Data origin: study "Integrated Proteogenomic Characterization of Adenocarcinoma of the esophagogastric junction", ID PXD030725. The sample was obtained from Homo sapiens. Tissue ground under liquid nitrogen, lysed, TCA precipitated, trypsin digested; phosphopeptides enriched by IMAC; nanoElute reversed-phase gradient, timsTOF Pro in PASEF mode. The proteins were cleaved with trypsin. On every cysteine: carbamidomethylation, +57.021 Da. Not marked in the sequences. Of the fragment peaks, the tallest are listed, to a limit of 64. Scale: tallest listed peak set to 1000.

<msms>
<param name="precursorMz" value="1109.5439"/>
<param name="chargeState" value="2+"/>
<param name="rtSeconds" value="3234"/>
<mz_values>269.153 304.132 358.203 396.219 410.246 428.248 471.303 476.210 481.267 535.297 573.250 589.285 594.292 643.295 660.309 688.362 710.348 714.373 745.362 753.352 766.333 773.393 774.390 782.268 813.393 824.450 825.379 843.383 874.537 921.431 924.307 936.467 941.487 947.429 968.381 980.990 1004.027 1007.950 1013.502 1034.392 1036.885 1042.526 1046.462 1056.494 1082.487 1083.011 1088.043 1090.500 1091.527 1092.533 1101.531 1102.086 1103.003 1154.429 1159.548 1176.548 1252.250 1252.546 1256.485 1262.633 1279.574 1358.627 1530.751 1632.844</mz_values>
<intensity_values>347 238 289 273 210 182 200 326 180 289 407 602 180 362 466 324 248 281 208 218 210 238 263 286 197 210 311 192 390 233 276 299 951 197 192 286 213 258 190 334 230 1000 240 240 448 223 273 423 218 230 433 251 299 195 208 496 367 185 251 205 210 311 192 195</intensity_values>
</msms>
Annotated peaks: {"358.203": "y3", "589.285": "y5", "660.309": "y6", "773.393": "y7", "941.487": "y9", "1042.526": "y10", "1262.633": "y12", "753.352": "y14^2", "428.248": "b5", "1013.502": "b11", "1176.548": "b12", "643.295": "y6-17", "594.292": "y11-18^2", "1358.627": "y13-18", "410.246": "b5-18", "481.267": "b6-18"}
Top candidate: GASVLAVDENGYTPALACAPNK
Certainty: fairly high, 90%
Modifications: only the fixed ones
Molecular formula: C95H152N26O33S
Theoretical neutral mass: 2217.0736 Da
Error: -0.2 ppm
Bonds covered: 10 of 21
Organism: Homo sapiens
Residues whose order the peaks leave open: G1-L5, A6-D8, E9-N10, P14-A15, C18-A19, P20-K22